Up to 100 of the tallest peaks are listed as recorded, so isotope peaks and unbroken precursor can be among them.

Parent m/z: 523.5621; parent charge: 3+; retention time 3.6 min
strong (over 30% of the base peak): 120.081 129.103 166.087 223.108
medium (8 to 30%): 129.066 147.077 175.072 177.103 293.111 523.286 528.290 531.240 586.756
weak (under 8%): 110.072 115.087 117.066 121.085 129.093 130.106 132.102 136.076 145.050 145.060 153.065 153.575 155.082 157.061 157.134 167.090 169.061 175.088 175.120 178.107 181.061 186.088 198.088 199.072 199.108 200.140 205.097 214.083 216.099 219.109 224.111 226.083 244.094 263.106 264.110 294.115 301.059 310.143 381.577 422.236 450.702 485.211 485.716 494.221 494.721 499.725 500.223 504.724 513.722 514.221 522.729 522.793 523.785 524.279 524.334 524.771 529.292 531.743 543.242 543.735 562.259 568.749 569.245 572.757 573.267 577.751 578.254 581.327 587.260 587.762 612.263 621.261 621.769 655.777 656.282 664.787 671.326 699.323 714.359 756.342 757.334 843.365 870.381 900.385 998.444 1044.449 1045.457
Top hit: SSSSGRHGSGSGQSSGF
Conf.: high, 99%
Elemental formula: C60H93N23O27 | Calculated mass: 1567.6611 Da | Mass error: +2.1 ppm | Matched intensity: 58% | Precursor neutral mass: 1567.664 Da
Ion assignments: 166.09 y1 +F, 223.11 y2 +G, 310.14 y3 +S, 175.07 b2 +SS, 562.26 b6, 699.32 b7 +H, 756.34 b8 +G, 843.37 b9 +S, 900.39 b10 +G, 450.70 b10^2+, 494.22 b11^2+ +S, 1044.45 b12 +G, 586.76 b13^2+ +Q, 205.10 y2-18, 573.27 y12-18^2+, 157.06 b2-18, 244.09 b3-18, 485.21 b11-18^2+, 513.72 b12-18^2+, 577.75 b13-18^2+, 621.26 b14-18^2+, 621.77 b14-17^2+, 664.79 b15-18^2+, 147.08 a2, 671.33 a7, 117.07 int. SG-28, 145.06 int. SG, 186.09 int. GQ, 198.09 int. QS-18, 216.10 int. QS, 110.07 immonium H, 120.08 immonium F, 121.09 immonium F 13C, 167.09 y1 13C, 224.11 y2 13C, 485.72 b11-18^2+ 13C, 494.72 b11^2+ 13C, 514.22 b12-18^2+ 13C, 578.25 b13-18^2+ 13C, 587.26 b13^2+ 13C, 587.76 b13^2+ 13C2, 1045.46 b12 13C

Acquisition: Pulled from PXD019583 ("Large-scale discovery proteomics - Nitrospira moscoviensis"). Organism of origin: Nitrospira moscoviensis. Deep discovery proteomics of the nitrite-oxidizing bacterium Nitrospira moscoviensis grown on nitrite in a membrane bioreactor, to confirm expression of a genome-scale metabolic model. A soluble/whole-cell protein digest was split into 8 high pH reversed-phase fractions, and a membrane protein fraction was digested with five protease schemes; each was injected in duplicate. Sample details: strain: M-1; genome: NZ_CP011801.1; material: cells; medium: NOB mineral salts medium with nitrite; setting: membrane bioreactor, steady state; extract: membrane protein fraction (DDM solubilised). The sample was digested using chymotrypsin. Analysis was carried out on Q Exactive.